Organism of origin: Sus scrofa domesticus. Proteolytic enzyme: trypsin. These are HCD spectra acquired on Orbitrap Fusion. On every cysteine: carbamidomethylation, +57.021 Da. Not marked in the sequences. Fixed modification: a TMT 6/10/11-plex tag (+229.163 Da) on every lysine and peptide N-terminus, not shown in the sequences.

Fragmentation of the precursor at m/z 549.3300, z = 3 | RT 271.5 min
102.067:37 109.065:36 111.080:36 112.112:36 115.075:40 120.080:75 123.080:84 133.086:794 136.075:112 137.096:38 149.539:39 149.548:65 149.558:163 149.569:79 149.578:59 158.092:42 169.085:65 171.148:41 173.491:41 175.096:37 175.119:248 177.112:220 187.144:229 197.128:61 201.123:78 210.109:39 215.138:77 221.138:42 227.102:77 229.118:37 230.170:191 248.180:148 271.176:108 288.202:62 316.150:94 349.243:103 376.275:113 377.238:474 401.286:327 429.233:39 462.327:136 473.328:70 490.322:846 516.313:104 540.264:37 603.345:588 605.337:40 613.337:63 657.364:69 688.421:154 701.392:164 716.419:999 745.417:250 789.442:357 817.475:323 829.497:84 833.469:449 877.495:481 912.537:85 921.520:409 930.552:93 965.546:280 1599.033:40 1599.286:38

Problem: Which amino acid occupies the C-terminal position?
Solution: R (arginine).

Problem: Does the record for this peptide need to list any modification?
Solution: Modifications to report: none.

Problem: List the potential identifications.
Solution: FIPEITISDILR (prob. 0.99)

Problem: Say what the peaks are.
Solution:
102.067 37 ?
109.065 36 ?
111.080 36 ?
112.112 36 ?
115.075 40 ?
120.080 75 F immonium
123.080 84 ?
133.086 794 ?
136.075 112 ?
137.096 38 ?
149.539 39 ?
149.548 65 ?
149.558 163 ?
149.569 79 ?
149.578 59 ?
158.092 42 y1-NH3
169.085 65 ?
171.148 41 ?
173.491 41 ?
175.096 37 ?
175.119 248 y1
177.112 220 ?
187.144 229 int(IT-CO)
197.128 61 int(IT-H2O)
201.123 78 int(IS)
210.109 39 ?
215.138 77 int(IT)
221.138 42 ?
227.102 77 int(PE)
229.118 37 int(DI)
230.170 191 whole tag
248.180 148 ?
271.176 108 y2-NH3
288.202 62 y2
316.150 94 int(ISD)
349.243 103 a1
376.275 113 ?
377.238 474 b1
401.286 327 y3
429.233 39 int(ISDI)
462.327 136 a2
473.328 70 ?
490.322 846 b2
516.313 104 y4
540.264 37 ?
603.345 588 y5
605.337 40 ?
613.337 63 ?
657.364 69 ?
688.421 154 a4
701.392 164 ?
716.419 999 b4
745.417 250 ?
789.442 357 ?
817.475 323 y7
829.497 84 b5
833.469 449 ?
877.495 481 ?
912.537 85 b6-H2O
921.520 409 ?
930.552 93 b6
965.546 280 ?
1599.033 40 ?
1599.286 38 ?

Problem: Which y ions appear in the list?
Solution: y1, y2, y3, y4, y5 and y7.